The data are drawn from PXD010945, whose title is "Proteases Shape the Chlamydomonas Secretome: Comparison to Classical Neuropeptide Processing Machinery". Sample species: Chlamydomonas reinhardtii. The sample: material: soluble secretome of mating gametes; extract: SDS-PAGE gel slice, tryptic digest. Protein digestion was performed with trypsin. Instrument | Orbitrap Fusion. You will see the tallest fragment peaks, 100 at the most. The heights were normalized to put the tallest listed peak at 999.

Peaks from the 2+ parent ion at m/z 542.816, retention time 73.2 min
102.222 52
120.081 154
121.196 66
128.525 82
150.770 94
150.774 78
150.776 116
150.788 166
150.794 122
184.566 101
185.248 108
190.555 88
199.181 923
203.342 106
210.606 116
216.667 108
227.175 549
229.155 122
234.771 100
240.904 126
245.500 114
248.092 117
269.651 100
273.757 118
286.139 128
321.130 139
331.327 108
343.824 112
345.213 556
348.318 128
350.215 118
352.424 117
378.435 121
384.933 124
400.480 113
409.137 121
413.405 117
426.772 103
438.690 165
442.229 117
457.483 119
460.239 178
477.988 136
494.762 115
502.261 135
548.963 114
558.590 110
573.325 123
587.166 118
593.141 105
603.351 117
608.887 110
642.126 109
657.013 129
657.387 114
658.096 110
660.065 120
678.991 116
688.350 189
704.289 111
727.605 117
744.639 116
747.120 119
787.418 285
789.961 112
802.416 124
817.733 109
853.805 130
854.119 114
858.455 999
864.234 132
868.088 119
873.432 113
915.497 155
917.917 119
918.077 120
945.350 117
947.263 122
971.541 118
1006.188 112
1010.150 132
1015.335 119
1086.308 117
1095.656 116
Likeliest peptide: IIAVDIDPTK - 99%
Calculated monoisotopic mass: 1083.6176 Da
Matched intensity: 33%
Bond coverage: 7 of 9
Residues the ladder does not order: P8-K10
Ion assignments:
345.213: y3
460.239: y4
573.325: y5
688.350: y6
787.418: y7
858.455: y8
971.541: y9
227.175: b2
442.229: y4-H2O
199.181: a2
286.139: int. AVD